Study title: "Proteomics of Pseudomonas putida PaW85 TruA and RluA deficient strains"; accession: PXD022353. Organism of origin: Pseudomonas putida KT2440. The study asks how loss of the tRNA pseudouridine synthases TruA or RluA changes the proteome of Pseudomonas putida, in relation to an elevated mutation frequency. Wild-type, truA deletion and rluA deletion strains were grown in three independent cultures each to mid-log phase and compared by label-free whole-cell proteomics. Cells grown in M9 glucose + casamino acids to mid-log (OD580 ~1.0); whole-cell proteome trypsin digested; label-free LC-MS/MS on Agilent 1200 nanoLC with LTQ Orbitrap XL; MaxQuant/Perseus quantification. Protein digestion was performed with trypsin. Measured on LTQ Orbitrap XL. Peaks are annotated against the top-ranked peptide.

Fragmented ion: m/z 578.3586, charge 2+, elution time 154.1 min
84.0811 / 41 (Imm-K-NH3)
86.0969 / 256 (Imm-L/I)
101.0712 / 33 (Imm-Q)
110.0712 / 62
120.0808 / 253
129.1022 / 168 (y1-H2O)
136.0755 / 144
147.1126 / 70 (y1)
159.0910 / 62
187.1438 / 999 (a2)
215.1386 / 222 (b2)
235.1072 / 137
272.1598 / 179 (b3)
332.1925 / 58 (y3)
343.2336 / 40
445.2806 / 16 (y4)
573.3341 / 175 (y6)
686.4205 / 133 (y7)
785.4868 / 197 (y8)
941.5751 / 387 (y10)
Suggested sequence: TIGVVLGALGQK
Reliability: confident, 99%
Formula: C52H94N14O15
Theoretical neutral mass: 1154.7023 Da
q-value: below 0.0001
From protein: N-carbamoyl-beta-alanine amidohydrolase/allantoine amidohydrolase 2 (hyuC, Q88FQ3)
Position in protein: 212-223
Organism: Pseudomonas putida
Residues whose order the peaks leave open: T1-I2, G7-A8, G10-Q11